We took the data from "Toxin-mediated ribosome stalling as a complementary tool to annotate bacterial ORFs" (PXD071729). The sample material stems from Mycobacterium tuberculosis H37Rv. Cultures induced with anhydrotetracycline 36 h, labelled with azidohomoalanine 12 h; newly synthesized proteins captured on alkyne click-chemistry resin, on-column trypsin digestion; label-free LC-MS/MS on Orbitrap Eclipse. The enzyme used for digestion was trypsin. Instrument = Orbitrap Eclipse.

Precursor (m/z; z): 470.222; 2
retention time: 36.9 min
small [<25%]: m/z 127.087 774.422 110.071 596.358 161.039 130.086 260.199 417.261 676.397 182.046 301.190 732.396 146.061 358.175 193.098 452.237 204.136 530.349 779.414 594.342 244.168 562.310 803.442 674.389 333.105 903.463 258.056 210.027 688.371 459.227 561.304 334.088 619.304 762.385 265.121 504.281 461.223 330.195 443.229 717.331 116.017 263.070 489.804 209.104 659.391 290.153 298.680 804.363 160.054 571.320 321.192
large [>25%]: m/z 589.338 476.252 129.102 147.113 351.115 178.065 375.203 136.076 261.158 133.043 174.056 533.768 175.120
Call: C(cam)W(kyn)ITNGGK
Match confidence: 0.90
Other candidates: none in contention
Modified residues: carbamidomethylation on C1 and oxidation to kynurenine on W2; Formula: C39H62N12O13S; Bonds covered: 7 of 7; From protein: Probable acyl-CoA dehydrogenase FadE25 (fadE25, P9WQG1); Order not fixed by the main ion series: none
Fragment ions: 129.102 y1-H2O+, 130.086 y1-NH3+, 133.043 a1+, 147.113 y1+, 204.136 y2+, 261.158 y3+, 333.105 b2-H2O+, 351.115 b2+, 358.175 y4-NH3+, 375.203 y4+, 459.227 y5-NH3+, 461.223 precursor-H2O++, 476.252 y5+, 571.320 y6-H2O+, 589.338 y6+, 762.385 y7-NH3+, 779.414 y7+